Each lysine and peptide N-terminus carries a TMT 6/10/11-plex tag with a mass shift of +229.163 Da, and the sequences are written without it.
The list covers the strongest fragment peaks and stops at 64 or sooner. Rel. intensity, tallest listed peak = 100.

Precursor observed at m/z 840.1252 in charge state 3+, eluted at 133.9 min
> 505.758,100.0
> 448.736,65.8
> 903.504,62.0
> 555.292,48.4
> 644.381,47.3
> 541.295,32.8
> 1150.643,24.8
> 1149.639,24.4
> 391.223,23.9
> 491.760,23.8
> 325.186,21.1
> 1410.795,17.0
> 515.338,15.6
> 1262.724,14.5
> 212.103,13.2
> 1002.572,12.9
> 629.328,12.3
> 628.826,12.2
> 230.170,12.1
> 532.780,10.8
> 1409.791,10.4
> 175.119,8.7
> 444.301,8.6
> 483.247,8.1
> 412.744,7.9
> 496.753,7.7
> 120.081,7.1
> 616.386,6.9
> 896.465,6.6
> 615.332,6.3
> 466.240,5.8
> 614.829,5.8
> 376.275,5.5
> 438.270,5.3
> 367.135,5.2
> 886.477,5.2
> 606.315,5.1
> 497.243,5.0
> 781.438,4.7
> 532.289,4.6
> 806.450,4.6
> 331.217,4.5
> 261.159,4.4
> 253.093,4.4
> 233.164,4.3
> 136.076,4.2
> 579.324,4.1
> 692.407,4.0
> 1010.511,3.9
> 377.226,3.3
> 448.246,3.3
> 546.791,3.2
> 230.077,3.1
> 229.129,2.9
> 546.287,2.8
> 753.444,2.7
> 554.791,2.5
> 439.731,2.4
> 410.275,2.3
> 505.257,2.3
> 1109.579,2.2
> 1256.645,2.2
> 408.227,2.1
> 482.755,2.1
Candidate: TIAEHDNVFIFVPNLIGYAR (99%)
Calculated monoisotopic mass: 2517.3583 Da | Mass error: -1.8 ppm | Intensity explained: 84% | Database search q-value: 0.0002 | Residues the ladder does not order: G17-A19
Marked peaks: imm(F) at 120.081, imm(Y) at 136.076, y1 at 175.119, PN internal at 212.103, y2-17 at 229.129, DN internal at 230.077, cleaved tag at 230.170, FI-28 internal at 233.164, HD internal at 253.093, FI internal at 261.159, PNL internal at 325.186, b1 at 331.217, HDN internal at 367.135, b5(2+) at 391.223, FIF internal at 408.227, PNLI internal at 438.270, b6-18(2+) at 439.731, b2 at 444.301, b6(2+) at 448.736, y4 at 466.240, b7-18(2+) at 496.753, b7-17(2+) at 497.243, b7(2+) at 505.758, b3 at 515.338, b8-18(2+) at 546.287, b8-18(2+)+i at 546.791, b8(2+) at 555.292, y5 at 579.324, a4 at 616.386, b9(2+) at 628.826, b9(2+)+i at 629.328, b4 at 644.381, y6 at 692.407, a5 at 753.444, b5 at 781.438, y7 at 806.450, y8-17 at 886.477, b6 at 896.465, y8 at 903.504, y9 at 1002.572, b7 at 1010.511, b8 at 1109.579, y10 at 1149.639, y10+i at 1150.643, b9 at 1256.645, y11 at 1262.724, y12 at 1409.791, y12+i at 1410.795

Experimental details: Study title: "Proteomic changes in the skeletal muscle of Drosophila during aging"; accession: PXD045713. The sample analysed here came from Drosophila melanogaster. Sample conditions: run type: fraction series; strain: w1118; material: thorax (skeletal muscle), male; mixed conditions: age 1 week and 8 weeks; fraction: 8. Proteins were cut into peptides with trypsin. Run on Orbitrap Fusion, fragmented with HCD.